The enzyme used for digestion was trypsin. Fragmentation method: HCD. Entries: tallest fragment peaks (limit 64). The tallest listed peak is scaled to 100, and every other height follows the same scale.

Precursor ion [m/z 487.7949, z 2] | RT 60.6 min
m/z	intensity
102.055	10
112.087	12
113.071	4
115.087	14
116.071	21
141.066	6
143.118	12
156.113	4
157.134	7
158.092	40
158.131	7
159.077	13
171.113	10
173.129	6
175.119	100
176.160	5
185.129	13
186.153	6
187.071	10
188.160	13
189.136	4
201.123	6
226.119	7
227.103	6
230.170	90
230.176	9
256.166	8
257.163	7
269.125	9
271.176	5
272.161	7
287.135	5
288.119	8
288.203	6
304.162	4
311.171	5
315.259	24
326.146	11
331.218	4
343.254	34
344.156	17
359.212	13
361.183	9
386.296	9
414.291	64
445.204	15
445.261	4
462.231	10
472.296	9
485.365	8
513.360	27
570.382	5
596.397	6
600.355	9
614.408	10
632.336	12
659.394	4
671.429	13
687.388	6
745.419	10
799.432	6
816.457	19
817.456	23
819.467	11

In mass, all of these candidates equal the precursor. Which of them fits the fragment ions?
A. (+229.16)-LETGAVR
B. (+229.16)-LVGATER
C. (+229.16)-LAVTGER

Choose C, (+229.16)-LAVTGER. Looking at matched b and y ions, we get 4 for A, 6 for B and 10 for C.

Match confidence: 0.99
Peak assignments: 102.06 imm E | 112.09 imm R-NH3 | 141.07 int. TG-H2O | 143.12 int. AV-CO | 158.09 y1-NH3+ | 159.08 int. TG | 171.11 int. AV | 173.13 int. VT-CO | 175.12 y1+ | 187.07 int. GE | 201.12 int. VT | 230.17 whole tag | 272.16 int. AVT | 287.14 y2-NH3+ | 288.12 int. TGE | 304.16 y2+ | 315.26 a1+ | 343.25 b1+ | 344.16 y3-NH3+ | 361.18 y3+ | 386.30 a2+ | 414.29 b2+ | 445.20 y4-NH3+ | 462.23 y4+ | 485.37 a3+ | 513.36 b3+ | 596.40 b4-H2O+ | 614.41 b4+ | 632.34 y6+ | 671.43 b5+